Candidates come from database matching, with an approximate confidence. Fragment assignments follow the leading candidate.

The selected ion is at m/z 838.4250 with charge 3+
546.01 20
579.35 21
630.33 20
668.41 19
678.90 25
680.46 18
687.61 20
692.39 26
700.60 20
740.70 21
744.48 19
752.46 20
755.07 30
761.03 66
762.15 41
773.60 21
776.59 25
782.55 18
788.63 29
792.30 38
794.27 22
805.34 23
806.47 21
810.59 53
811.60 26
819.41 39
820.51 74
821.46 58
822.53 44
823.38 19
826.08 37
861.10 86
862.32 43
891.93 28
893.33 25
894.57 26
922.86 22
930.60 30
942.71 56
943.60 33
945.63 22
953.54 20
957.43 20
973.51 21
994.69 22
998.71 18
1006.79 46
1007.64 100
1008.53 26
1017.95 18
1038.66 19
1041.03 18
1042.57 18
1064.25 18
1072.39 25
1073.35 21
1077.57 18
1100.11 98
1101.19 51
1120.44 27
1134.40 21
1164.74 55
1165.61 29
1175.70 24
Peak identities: y7 at 820.51, y12^2+ at 668.41, y14^2+ +GQ at 761.03, y15^2+ +V at 810.59, y16^2+ +T at 861.10, y17^2+ +Y at 942.71, y18^2+ +E at 1006.79, y20^2+ +GE at 1100.11, y21^2+ +E at 1164.74, b7 at 792.30, b8 +T at 893.33, b15^2+ at 782.55
Peptide candidates:
#1 LAEGEEYTVGQSISVELFADVKK picked at isotope +1 (90%)
Formula: C112H178N26O39 | Calculated monoisotopic mass: 2511.2744 Da | Explained intensity: 31% | Measured neutral mass: 2512.253 Da (M+1 peak)

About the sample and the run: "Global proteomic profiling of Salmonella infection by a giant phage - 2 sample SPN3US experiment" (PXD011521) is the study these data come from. The proteins underwent trypsin digestion. The mass spectrometer used for acquisition was LTQ Orbitrap Velos. Fragment m/z values are accurate only to about 0.5.